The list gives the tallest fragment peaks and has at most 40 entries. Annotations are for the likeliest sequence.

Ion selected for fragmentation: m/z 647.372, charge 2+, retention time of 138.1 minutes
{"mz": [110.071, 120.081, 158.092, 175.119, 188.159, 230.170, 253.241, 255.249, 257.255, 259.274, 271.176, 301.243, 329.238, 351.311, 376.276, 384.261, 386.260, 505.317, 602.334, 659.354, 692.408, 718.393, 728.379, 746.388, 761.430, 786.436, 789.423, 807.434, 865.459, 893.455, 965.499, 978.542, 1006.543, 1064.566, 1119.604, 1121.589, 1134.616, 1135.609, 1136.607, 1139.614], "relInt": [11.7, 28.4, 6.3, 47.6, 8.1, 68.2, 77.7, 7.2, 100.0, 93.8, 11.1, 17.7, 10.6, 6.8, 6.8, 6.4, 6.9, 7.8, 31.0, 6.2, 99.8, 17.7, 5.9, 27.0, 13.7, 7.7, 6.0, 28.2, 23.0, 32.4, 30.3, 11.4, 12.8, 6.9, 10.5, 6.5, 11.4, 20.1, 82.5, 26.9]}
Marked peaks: y(1) +R 175.119, b(4) 659.354, b(5) +S 746.388, b(6) +F 893.455, b(7) +L 1006.543, y(1)-NH3 158.092, y(2)-NH3 271.176, y(3)-NH3 384.261, b(5)-H2O 728.379, a(5) 718.393, a(6) 865.459, a(7) 978.542, imm(F) 120.081, intact tag 230.170
Best match: (tmt)-LSNDSFLLR
Estimated probability: 0.99
Mods: a TMT 6/10/11-plex tag on the N-terminus
Matched intensity: 29%
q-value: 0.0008
Residues whose order the peaks leave open: L1-D4

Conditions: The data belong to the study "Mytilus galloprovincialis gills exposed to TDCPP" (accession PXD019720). Sample species: Mytilus galloprovincialis. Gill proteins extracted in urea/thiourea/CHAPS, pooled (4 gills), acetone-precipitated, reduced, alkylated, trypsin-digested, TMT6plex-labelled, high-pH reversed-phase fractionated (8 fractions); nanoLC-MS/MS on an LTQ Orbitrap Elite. Sample conditions: run type: fraction series; material: gills; mixed conditions: control, solvent control (acetone) and TDCPP 10 µg/L at 7 and 28 days; extract: high pH reversed-phase peptide fraction; fraction: fraction 6. Protease used: trypsin. MS used: LTQ Orbitrap Elite.